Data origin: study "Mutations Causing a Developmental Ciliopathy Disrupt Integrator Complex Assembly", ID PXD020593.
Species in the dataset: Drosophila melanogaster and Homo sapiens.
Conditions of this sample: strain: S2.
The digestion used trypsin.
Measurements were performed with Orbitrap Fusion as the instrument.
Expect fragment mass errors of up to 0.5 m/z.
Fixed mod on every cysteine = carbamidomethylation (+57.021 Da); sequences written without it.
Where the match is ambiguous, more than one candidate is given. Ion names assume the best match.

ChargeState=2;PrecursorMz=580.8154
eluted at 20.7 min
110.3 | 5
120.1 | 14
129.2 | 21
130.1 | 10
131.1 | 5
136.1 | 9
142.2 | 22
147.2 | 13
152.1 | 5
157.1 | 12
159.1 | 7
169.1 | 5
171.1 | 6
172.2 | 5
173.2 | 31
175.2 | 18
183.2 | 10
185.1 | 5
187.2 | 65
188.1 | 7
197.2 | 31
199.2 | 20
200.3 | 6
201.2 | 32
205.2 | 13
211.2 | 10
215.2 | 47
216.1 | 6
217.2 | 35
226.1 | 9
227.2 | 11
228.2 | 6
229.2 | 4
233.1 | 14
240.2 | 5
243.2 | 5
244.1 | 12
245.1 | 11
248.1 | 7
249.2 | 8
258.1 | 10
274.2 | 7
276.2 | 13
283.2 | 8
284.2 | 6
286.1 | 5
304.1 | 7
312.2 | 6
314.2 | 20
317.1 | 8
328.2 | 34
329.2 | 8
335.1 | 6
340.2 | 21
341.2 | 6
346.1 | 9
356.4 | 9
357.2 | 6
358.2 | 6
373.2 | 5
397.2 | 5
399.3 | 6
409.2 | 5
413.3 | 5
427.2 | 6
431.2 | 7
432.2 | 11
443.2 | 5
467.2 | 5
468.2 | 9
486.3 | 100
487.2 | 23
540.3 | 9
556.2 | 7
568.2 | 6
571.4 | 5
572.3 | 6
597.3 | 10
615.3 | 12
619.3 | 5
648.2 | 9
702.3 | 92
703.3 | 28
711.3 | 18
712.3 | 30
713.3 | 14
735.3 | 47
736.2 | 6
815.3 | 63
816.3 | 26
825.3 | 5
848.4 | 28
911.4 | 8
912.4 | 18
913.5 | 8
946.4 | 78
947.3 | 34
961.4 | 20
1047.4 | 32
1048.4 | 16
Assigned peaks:
- 147.2: y1
- 276.2: y2
- 486.3: y4
- 615.3: y5
- 702.3: y6
- 815.3: y7
- 946.4: y8
- 1047.4: y9
- 215.2: b2
- 346.1: b3
- 258.1: y2-H2O
- 468.2: y4-H2O
- 597.3: y5-H2O
- 328.2: b3-H2O
- 187.2: a2
- 431.2: a4
- 487.2: y4 M+1
- 703.3: y6 M+1
- 816.3: y7 M+1
- 947.3: y8 M+1
- 1048.4: y9 M+1
Candidates, best first:
1. ITMISEPLEK (99%)
Modified residues: none
Formula: C51H89N11O17S
Calculated mass: 1159.6159 Da
Mass error: +0.3 ppm
Matched intensity: 45%
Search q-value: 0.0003
From protein: 116 kDa U5 small nuclear ribonucleoprotein component (Dmel\CG4849, Q9VAX8)
Organism: Drosophila melanogaster
Measured neutral mass: 1159.616 Da